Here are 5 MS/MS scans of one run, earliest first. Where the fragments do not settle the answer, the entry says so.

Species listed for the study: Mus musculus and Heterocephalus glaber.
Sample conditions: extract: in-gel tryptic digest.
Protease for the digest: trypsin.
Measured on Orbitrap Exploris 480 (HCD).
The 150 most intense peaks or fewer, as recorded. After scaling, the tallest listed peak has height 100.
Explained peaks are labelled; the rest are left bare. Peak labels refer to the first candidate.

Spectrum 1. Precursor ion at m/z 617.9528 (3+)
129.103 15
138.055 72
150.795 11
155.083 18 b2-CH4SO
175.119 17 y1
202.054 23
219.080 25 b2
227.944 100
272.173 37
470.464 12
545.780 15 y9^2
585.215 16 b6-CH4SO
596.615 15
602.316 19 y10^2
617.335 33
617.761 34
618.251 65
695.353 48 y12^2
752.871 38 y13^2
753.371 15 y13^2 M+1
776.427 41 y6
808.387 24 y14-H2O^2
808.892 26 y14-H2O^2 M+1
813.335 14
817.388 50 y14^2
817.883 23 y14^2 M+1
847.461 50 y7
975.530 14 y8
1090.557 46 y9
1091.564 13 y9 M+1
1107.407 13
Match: AM[Oxidation]EN[Deamidated]GEIDQASEEKKR - 90%
Matched intensity: 53%
Measured neutral mass: 1850.837 Da

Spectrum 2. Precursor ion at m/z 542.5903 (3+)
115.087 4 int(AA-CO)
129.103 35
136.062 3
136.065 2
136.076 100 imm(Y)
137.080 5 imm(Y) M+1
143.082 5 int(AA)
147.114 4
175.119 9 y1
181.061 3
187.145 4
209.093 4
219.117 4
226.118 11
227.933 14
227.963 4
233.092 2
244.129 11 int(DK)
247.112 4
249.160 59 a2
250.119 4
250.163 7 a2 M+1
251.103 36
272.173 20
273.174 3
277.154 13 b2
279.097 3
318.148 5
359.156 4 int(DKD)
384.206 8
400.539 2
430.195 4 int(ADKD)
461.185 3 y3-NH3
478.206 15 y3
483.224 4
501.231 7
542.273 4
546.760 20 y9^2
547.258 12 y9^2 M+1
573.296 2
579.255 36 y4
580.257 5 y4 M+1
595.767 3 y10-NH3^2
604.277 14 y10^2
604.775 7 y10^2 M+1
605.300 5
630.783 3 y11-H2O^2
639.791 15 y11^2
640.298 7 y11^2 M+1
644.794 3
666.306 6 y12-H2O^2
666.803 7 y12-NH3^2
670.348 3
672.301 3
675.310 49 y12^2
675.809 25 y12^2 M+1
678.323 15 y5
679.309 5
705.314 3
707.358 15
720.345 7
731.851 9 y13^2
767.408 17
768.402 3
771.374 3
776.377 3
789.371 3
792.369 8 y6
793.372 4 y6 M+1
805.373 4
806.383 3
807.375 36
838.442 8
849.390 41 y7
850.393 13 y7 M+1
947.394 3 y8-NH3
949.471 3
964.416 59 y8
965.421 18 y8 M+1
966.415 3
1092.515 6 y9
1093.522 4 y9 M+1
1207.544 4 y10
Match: YLAADKDGNVTC[Carbamidomethyl]E[Methyl]R - 90%
Matched intensity: 66%
Measured neutral mass: 1624.749 Da

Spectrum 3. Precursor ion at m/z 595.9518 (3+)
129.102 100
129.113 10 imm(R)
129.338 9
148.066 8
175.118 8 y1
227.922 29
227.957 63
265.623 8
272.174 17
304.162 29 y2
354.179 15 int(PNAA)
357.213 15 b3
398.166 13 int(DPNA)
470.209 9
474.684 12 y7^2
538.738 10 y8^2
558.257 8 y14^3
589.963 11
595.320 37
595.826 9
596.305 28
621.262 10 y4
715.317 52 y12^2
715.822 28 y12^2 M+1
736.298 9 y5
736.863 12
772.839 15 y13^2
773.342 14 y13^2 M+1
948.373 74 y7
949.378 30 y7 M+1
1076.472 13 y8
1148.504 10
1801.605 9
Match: IKDPNAAKPDDW[Oxidation]DER - 75% or another sequence or form - 25%
Measured neutral mass: 1784.834 Da

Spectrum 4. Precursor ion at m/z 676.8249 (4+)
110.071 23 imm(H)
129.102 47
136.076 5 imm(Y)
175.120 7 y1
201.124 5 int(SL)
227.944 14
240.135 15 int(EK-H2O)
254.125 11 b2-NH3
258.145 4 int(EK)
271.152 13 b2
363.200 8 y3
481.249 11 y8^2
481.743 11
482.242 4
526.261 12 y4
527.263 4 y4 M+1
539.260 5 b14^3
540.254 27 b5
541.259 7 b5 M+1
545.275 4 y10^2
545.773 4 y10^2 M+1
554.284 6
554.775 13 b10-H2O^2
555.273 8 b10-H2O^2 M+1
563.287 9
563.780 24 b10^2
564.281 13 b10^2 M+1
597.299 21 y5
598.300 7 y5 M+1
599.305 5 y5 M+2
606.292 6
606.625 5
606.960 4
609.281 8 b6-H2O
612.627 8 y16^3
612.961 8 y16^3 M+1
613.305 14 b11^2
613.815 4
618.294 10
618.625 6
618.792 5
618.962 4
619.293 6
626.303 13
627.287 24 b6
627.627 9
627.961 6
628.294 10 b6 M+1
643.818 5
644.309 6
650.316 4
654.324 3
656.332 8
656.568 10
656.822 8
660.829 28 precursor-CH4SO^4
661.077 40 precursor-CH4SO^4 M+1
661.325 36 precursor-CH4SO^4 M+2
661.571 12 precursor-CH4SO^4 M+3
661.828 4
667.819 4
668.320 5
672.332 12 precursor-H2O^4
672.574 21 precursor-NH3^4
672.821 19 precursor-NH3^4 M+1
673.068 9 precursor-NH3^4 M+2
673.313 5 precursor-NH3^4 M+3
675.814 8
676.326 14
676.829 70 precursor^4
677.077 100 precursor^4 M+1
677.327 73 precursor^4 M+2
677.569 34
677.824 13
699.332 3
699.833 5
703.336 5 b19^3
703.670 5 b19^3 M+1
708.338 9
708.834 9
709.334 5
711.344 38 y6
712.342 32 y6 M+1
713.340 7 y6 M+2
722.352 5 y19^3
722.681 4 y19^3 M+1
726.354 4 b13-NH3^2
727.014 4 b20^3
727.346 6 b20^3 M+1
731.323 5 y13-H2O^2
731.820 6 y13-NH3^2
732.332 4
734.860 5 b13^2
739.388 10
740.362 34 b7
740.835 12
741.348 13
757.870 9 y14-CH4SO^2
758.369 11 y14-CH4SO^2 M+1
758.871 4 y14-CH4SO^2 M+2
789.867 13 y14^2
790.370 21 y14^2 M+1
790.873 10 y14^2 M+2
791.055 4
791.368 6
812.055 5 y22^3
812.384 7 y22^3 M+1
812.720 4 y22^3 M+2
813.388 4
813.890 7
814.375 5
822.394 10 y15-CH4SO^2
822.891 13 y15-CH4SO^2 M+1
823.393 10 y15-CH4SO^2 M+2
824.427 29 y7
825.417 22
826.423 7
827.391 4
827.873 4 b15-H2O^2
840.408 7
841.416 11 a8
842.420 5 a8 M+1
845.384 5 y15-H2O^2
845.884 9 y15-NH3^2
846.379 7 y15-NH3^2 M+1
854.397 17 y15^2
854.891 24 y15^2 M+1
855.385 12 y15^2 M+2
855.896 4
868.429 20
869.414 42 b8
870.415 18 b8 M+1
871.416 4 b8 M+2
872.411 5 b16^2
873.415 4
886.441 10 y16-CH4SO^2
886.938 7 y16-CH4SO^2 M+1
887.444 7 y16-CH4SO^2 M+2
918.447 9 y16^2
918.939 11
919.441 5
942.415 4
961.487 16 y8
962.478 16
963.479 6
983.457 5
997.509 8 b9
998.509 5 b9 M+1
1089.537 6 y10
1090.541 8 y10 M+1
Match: NRPGN[Deamidated]SLEKEVENM[Oxidation]GAHLNAYSTR - 75% or NRPGNSLEKEVEN[Deamidated]M[Oxidation]GAHLNAYSTR - 20%
Measured neutral mass: 2703.270 Da

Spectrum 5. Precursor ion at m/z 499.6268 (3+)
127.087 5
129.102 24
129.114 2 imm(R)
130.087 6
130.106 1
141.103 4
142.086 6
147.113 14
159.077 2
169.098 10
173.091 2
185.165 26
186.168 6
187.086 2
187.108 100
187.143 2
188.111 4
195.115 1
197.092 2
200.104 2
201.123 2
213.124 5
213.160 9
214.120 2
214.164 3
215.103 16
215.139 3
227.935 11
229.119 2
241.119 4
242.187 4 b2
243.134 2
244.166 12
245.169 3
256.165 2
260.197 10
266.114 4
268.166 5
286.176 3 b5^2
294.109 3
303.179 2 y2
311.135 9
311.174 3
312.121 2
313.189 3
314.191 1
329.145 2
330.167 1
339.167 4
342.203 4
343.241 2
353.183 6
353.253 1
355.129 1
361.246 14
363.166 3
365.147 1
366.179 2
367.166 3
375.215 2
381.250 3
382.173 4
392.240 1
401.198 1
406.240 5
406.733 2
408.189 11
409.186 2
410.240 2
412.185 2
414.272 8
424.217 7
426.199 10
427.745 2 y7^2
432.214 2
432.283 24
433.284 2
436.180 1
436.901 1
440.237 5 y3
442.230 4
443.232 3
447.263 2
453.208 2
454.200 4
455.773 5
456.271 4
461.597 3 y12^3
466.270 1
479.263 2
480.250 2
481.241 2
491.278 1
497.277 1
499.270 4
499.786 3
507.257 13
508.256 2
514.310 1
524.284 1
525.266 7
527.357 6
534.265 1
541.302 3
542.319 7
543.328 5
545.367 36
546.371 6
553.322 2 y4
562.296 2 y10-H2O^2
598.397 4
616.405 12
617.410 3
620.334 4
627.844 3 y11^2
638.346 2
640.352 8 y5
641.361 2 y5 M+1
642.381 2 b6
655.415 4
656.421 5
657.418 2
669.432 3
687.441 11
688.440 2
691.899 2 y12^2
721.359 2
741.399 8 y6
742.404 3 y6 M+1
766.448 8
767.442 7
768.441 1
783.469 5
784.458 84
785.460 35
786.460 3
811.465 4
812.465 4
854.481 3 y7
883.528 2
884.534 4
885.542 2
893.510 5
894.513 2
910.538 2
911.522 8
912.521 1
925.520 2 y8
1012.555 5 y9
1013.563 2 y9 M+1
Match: IKIESALTSLHQR via the M+1 peak - 90%
Matched intensity: 7%
Measured neutral mass: 1495.859 Da (M+1 peak)